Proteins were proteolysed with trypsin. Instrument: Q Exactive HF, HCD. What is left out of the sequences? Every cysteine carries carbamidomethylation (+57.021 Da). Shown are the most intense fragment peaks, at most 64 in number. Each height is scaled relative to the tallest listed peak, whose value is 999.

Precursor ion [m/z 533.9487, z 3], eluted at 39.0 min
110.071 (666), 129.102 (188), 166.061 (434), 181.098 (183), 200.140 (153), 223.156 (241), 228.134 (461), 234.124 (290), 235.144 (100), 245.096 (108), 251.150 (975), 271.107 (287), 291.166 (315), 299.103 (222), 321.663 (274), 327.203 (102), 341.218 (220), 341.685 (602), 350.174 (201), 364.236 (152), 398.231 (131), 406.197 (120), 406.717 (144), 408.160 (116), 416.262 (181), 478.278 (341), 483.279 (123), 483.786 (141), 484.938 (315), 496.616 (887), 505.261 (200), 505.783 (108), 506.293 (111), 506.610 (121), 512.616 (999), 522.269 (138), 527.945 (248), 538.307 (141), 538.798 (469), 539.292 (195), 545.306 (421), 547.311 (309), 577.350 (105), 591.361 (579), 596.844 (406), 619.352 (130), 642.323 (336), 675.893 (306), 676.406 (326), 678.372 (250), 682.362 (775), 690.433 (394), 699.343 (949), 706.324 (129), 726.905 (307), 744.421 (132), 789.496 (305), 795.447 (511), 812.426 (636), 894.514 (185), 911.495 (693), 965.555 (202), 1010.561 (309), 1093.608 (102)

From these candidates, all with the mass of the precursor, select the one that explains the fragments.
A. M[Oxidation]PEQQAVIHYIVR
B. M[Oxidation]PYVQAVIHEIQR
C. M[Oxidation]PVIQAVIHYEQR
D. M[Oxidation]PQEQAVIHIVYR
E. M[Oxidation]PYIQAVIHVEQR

B

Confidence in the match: near certain
Identified fragments:
- 110.071: Imm-H
- 181.098: b2-CH4SO
- 245.096: b2
- 341.685: y5++
- 398.231: y6++
- 408.160: b3
- 416.262: y3
- 483.279: y8++
- 484.938: y12+++
- 512.616: precursor-CH4SO+++
- 527.945: precursor-H2O+++
- 538.307: y9-H2O++
- 538.798: y9-NH3++
- 545.306: y4
- 547.311: y9++
- 596.844: y10++
- 642.323: b6-CH4SO
- 678.372: y11++
- 682.362: y5
- 706.324: b6
- 726.905: y12++
- 795.447: y6
- 894.514: y7
- 965.555: y8
- 1093.608: y9